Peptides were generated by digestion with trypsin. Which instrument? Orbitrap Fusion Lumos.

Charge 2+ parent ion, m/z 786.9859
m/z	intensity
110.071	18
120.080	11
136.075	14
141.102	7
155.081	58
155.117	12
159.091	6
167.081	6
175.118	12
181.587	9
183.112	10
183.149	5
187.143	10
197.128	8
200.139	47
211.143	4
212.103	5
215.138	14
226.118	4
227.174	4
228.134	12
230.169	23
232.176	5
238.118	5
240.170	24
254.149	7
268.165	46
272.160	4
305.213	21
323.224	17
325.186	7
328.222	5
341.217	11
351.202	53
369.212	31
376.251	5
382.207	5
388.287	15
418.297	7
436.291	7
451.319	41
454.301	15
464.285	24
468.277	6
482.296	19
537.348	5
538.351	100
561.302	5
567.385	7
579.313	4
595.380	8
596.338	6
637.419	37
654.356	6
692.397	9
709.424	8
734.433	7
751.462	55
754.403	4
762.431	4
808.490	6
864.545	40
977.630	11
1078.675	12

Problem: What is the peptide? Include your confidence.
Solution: NIPGITLLNVSK(+304.21) - confident

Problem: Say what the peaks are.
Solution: [(451.32, "y1"), (538.35, "y2"), (637.42, "y3"), (751.46, "y4"), (864.55, "y5"), (977.63, "y6"), (1078.68, "y7"), (228.13, "b2"), (325.19, "b3"), (382.21, "b4"), (596.34, "b6"), (709.42, "b7"), (734.43, "y4-NH3"), (579.31, "b6-NH3"), (692.40, "b7-NH3"), (200.14, "a2"), (254.15, "int(GIT-H2O)"), (268.17, "int(IPG)"), (272.16, "int(GIT)"), (328.22, "int(ITL)"), (341.22, "int(LLN)"), (369.21, "int(PGIT)"), (482.30, "int(PGITL)"), (595.38, "int(PGITLL)"), (305.21, "intact tag")]

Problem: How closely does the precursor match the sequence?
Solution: With a calculated m/z of 786.9858, the error comes to +0.1 ppm.

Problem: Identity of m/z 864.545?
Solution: The signal at m/z 864.545 is annotated y5: the last 5 residues (LNVSK), charge 1+.

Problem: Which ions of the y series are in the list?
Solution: y1, y2, y3, y4, y5, y6 and y7.

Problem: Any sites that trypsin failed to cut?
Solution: None present.